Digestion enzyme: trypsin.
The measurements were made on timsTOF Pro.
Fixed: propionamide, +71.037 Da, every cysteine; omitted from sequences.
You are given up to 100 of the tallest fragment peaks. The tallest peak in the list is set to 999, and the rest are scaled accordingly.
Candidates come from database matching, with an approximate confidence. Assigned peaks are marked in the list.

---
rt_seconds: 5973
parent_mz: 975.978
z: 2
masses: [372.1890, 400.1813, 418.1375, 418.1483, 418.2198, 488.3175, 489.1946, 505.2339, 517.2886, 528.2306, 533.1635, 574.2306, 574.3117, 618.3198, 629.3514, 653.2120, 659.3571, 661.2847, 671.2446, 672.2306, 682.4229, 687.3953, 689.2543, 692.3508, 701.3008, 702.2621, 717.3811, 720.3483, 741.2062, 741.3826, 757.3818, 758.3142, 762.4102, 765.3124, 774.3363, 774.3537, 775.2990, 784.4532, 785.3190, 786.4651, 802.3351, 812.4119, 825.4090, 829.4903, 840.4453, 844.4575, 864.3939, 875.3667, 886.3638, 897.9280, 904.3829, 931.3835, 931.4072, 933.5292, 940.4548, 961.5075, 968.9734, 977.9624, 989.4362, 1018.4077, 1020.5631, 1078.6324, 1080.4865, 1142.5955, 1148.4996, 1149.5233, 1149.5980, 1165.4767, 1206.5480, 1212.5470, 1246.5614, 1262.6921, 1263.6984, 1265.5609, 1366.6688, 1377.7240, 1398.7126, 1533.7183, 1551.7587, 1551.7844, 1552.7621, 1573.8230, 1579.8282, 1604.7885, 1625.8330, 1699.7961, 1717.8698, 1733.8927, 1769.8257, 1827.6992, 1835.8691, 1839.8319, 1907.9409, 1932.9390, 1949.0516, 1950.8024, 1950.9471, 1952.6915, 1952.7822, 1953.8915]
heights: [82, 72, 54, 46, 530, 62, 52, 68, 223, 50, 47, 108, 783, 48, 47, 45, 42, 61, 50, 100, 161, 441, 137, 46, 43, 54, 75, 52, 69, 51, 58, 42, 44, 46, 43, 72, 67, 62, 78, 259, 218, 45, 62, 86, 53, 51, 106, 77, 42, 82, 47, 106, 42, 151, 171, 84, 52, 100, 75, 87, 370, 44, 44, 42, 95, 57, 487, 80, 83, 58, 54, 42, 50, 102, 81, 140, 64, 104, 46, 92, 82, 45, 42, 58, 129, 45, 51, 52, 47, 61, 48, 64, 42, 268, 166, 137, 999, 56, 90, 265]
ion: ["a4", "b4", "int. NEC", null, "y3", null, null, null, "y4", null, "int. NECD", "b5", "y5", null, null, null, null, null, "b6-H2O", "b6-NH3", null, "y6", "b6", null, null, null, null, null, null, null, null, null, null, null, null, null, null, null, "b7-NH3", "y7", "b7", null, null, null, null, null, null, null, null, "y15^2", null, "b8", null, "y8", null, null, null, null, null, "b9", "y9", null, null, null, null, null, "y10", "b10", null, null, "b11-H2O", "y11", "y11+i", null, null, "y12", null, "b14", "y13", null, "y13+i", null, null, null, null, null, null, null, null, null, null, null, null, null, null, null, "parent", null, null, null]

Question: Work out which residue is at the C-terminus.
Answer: Arginine (R)

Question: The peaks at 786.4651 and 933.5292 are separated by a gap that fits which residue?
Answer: The gap is 147.0641, which matches phenylalanine (F), residue mass 147.0684.

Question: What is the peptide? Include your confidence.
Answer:
1) GVNECDIESFVLGVWGR (0.99)

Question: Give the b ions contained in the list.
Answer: b4, b5, b6, b7, b8, b9, b10 and b14.

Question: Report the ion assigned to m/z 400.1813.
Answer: The peak at m/z 400.1813 belongs to b4, i.e. the first 4 residues (GVNE), charge 1+.

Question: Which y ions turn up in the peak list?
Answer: y3, y4, y5, y6, y7, y8, y9, y10, y11, y12, y13 and y15.

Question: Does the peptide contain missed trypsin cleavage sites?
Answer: No, none.